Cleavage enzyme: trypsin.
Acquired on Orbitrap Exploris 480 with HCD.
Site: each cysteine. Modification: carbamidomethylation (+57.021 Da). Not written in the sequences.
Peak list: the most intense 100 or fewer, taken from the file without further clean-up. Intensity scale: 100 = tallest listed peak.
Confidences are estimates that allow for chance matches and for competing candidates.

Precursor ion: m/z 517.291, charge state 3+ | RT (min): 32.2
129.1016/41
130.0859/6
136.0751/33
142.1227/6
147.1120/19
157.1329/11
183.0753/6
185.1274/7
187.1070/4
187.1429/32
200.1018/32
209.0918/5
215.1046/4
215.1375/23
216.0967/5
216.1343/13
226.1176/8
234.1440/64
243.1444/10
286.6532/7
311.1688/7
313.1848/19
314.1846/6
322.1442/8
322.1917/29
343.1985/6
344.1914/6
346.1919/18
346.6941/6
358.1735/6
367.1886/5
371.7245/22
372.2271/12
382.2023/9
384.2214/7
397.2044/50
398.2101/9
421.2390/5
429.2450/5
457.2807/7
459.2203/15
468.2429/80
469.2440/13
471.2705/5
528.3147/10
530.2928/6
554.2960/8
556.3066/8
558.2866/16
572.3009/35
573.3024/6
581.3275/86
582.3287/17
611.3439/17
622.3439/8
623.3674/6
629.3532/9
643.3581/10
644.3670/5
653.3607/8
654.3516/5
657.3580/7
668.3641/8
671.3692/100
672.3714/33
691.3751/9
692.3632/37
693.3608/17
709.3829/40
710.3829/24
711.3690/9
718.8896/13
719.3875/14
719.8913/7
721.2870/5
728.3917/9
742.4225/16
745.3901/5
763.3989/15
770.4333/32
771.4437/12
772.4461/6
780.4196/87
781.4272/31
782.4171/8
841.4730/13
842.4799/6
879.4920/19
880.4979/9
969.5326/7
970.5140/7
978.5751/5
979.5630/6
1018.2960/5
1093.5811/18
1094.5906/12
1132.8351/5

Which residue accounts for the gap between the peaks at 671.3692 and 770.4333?
The step is 99.0641; valine (V) has residue mass 99.0684 and matches it.

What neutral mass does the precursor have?
1548.851 Da, the result of (m/z minus 1.00728) times 3.

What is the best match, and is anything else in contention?
ITNKDVVAQLAYSK
Certainty: 99%

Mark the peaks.
129.1016 [y1-H2O], 130.0859 [y1-NH3], 136.0751 [immonium Y], 147.1120 [y1], 157.1329 [int LA-CO], 185.1274 [int LA], 187.1429 [a2], 200.1018 [int AQ], 215.1375 [b2], 216.0967 [int TN], 216.1343 [y2-H2O], 234.1440 [y2], 243.1444 [int NK], 286.6532 [b5²⁺], 311.1688 [b3-H2O], 313.1848 [int AQL], 314.1846 [int AQL 13C], 343.1985 [int KDV], 344.1914 [int TNK], 346.1919 [y6-H2O²⁺], 346.6941 [y6-H2O²⁺ 13C], 382.2023 [y7-NH3²⁺], 384.2214 [int AQLA], 397.2044 [y3], 398.2101 [y3 13C], 421.2390 [b8²⁺], 457.2807 [b4], 459.2203 [int TNKD], 468.2429 [y4], 469.2440 [y4 13C], 554.2960 [b5-H2O], 572.3009 [b5], 573.3024 [b5 13C], 581.3275 [y5], 582.3287 [y5 13C], 611.3439 [y11²⁺], 653.3607 [b6-H2O], 668.3641 [y12²⁺], 671.3692 [b6], 672.3714 [b6 13C], 691.3751 [y6-H2O], 692.3632 [y6-NH3], 693.3608 [y6-NH3 13C], 709.3829 [y6], 710.3829 [y6 13C], 718.8896 [y13²⁺], 719.3875 [y13²⁺ 13C], 719.8913 [y13²⁺ 13C2], 763.3989 [y7-NH3], 770.4333 [b7], 771.4437 [b7 13C], 772.4461 [b7 13C2], 780.4196 [y7], 781.4272 [y7 13C], 841.4730 [b8], 842.4799 [b8 13C], 879.4920 [y8], 880.4979 [y8 13C], 969.5326 [b9], 1093.5811 [y10], 1094.5906 [y10 13C]

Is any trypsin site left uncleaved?
1 (after K4).

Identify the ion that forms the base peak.
The ion b6 gives the peak at m/z 671.3692; it corresponds to the first 6 residues (ITNKDV), charge 1+.